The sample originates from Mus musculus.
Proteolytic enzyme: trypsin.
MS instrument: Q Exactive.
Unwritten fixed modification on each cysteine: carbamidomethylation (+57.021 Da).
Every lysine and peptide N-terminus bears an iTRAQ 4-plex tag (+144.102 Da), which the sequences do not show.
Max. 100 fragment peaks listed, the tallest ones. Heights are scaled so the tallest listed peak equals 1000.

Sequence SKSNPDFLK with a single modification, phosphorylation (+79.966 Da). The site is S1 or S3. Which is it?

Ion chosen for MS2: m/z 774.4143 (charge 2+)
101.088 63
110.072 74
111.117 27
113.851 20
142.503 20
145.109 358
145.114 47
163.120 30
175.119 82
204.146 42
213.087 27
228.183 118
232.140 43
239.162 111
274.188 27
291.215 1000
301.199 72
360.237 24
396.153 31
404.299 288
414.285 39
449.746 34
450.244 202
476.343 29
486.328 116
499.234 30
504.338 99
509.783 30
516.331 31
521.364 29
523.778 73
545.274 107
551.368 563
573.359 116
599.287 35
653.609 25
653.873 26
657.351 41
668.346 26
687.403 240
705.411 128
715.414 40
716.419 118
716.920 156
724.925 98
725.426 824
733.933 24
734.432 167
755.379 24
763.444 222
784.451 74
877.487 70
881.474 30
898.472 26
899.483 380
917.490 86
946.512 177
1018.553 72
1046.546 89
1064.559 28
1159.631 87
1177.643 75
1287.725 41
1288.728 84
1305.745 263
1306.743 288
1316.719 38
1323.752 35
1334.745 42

The signal assigned to b1 at 232.140 and b2 at 504.338 is compatible with S3 and not with S1. S3 is the modified position, so the peptide reads SKS[+79.9663]NPDFLK.

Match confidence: high
Identified fragments:
mz,ion
291.215,y1
725.426,p-H3PO4(2+)
551.368,y3
899.483,b6-H3PO4
145.109,whole tag
404.299,y2
687.403,b4-H3PO4
763.444,y5
450.244,b6-H3PO4(2+)
946.512,y7-H3PO4
486.328,b2-H2O
573.359,b3-H3PO4
504.338,b2
1046.546,b7-H3PO4
1159.631,b8-H3PO4
784.451,b5-H3PO4
523.778,b7-H3PO4(2+)
877.487,y6
232.140,b1
204.146,a1
499.234,b6(2+)
476.343,a2
274.188,y1-NH3
213.087,PD internal